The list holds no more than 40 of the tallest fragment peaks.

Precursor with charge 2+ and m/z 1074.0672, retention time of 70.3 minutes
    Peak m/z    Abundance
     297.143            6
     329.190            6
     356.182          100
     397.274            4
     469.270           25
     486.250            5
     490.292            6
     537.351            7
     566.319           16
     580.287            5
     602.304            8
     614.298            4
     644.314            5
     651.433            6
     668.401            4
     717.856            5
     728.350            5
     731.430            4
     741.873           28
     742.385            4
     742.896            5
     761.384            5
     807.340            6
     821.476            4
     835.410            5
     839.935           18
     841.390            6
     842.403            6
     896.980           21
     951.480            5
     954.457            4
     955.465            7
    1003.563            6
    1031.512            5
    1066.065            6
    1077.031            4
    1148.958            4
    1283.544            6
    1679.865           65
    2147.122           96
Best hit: [+27.9949]-DVILPVPAFNVINGGSHAGNK (40%) / another sequence or form (60%)
Peak identities: b3 356.182; b4 469.270; b5 566.319; y15(2+) 741.873; y17(2+) 839.935; y9 841.390; y10 954.457; p 2147.122

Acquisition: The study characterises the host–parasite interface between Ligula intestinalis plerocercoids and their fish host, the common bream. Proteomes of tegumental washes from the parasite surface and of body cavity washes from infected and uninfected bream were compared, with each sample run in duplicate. Digest: trypsin. Recorded on timsTOF Pro.